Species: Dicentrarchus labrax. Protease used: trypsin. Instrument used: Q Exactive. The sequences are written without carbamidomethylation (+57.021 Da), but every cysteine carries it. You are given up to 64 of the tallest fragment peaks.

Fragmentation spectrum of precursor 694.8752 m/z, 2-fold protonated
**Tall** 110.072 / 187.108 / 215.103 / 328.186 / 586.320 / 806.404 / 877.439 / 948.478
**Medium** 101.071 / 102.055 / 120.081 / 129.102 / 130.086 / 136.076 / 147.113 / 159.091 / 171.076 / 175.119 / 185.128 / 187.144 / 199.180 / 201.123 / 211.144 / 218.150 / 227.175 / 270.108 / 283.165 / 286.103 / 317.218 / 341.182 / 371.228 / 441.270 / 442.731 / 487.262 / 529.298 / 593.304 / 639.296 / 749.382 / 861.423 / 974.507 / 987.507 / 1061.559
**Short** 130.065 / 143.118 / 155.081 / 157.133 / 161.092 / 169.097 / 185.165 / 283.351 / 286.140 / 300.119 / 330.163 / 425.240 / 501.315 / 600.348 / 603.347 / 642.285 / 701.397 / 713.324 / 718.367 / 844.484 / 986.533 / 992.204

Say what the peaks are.
147.113,y1 +K
218.150,y2 +A
317.218,y3 +V
529.298,y5 +PD
586.320,y6 +G
749.382,y7 +Y
806.404,y8 +G
877.439,y9 +A
948.478,y10 +A
1061.559,y11 +L
215.103,b2 +DV
328.186,b3 +L
441.270,b4 +L
129.102,y1-H2O
130.086,y1-NH3
201.123,y2-NH3
187.108,a2
155.081,int. GP
157.133,int. LA-CO
185.128,int. LA
199.180,int. LL-CO
227.175,int. LL
270.108,int. GPD
286.140,int. DVA
136.076,imm(Y)

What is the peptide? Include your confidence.
DVLLAAGYGPDVAK, probability 99%

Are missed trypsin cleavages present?
There are none.

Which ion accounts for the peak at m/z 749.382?
At m/z 749.382: y7, corresponding to the last 7 residues (YGPDVAK), charge 1+.

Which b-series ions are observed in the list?
b2, b3 and b4.

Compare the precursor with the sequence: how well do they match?
From the calculated m/z, 694.8746, an error of +0.8 ppm follows.